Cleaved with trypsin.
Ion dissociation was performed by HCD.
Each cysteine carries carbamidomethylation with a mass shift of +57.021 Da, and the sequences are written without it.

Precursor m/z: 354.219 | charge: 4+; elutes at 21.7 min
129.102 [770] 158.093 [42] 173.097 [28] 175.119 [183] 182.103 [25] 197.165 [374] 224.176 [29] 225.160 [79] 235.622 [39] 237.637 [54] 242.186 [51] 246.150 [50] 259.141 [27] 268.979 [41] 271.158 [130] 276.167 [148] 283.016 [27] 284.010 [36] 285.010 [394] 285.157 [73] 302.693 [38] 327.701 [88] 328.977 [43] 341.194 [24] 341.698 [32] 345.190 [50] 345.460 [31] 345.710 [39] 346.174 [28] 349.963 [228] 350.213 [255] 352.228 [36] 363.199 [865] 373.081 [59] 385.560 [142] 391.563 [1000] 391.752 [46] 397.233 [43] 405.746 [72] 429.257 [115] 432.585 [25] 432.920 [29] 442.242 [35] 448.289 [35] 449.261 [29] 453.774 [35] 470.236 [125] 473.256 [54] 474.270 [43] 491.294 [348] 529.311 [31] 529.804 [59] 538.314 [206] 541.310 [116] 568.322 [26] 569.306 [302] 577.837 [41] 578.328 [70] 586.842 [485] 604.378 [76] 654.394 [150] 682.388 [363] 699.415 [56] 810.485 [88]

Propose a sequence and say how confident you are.
1. KIPSREVLKSTR (very strong)

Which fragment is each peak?
158.093	y1-17
173.097	y3-18^2
175.119	y1
182.103	y3^2
224.176	b2-18
225.160	b2-17
237.637	y4-17^2
242.186	b2
246.150	y4^2
259.141	y2-17
276.167	y2
302.693	y5^2
341.194	int. PSR
345.190	y3-18
346.174	y3-17
349.963	precursor-17^4
350.213	precursor-17^4 13C
352.228	y6^2
363.199	y3
391.563	y10^3
397.233	b7-17^2
405.746	b7^2
429.257	y11^3
453.774	b8-17^2
470.236	int. PSRE
474.270	y4-17
491.294	y4
529.311	y9-18^2
529.804	y9-17^2
538.314	y9^2
569.306	int. PSREV
577.837	y10-18^2
578.328	y10-17^2
586.842	y10^2
604.378	y5
682.388	int. PSREVL
810.485	b7

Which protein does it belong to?
Transcription elongation factor A N-terminal and central domain-containing protein 2 (TCEANC2, Q96MN5), residues 69 to 80.

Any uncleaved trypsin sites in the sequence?
3 missed, following K1, R5 and K9.